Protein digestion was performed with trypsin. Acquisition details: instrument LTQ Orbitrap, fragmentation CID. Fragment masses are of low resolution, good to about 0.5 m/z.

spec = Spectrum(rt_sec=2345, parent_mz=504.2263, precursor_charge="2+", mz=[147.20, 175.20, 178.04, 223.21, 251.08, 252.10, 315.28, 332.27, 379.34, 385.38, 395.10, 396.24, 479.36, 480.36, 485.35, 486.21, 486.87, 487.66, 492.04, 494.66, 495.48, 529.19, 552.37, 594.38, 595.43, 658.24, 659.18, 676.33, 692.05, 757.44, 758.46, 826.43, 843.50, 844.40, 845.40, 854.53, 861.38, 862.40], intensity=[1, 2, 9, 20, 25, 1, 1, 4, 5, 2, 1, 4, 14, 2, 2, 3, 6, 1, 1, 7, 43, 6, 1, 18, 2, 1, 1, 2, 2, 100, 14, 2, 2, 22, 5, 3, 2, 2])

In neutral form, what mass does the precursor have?
1006.438 Da, where the mass equals 2 times (m/z − 1.00728).

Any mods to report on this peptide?
No modifications to list.

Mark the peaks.
y1 147.20, a2 223.21, b2 251.08, y3 332.27, y6 2+ 379.34, b3-H2O 396.24, y4 479.36, y4 13C 480.36, parent-H2O 2+ 495.48, b4 529.19, y5 594.38, y5 13C 595.43, b5 676.33, y6 757.44, y6 13C 758.46, b7-H2O 843.50, y7 844.40, y7 13C 845.40, b7 861.38

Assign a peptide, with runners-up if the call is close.
* YSYDFGQK	confident, 99%